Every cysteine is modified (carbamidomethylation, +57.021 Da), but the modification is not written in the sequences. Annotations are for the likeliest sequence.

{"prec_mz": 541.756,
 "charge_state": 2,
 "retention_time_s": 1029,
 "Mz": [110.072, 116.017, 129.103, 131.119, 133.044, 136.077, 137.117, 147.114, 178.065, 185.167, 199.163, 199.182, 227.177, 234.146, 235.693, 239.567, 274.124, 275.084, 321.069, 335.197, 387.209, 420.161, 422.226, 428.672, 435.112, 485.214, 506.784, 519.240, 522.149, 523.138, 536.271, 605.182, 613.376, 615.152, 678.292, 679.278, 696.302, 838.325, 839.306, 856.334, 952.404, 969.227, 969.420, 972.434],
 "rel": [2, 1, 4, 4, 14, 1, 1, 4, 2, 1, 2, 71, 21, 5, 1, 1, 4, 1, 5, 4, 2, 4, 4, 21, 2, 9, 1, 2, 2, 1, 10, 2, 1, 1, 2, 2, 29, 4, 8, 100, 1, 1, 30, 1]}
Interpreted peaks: 129.103 = y1-H2O, 133.044 = imm. C(cam), 147.114 = y1, 199.182 = a2, 227.177 = b2, 234.146 = y2, 274.124 = internal LC, 275.084 = internal CN, 321.069 = internal CC, 335.197 = y3, 387.209 = b3, 420.161 = y7-NH3²⁺, 422.226 = y4, 428.672 = y7²⁺, 435.112 = internal CCN, 485.214 = y8²⁺, 519.240 = y5-NH3, 522.149 = internal CCNS, 536.271 = y5, 678.292 = y6-H2O, 679.278 = y6-NH3, 696.302 = y6, 838.325 = y7-H2O, 839.306 = y7-NH3, 856.334 = y7, 969.420 = y8
Proposed peptides: {"ILCCNSTSK": "almost certain, 99%"}
PTMs: only the fixed ones | Calculated monoisotopic mass: 1081.4896 Da | Matched intensity: 93% | Bonds covered: 8 of 8 | Protein's organism: Homo sapiens | Precursor neutral mass: 1081.497 Da

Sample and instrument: This one is from Homo sapiens. Conditions of this sample: extract: whole proteome; method: triplex SILAC (light/medium/heavy), basic reversed-phase fractionation, Q Exactive; silac mix: light DMSO, medium lenalidomide 1 uM, heavy lenalidomide 10 uM; fraction: 23. Fragmentation used: HCD.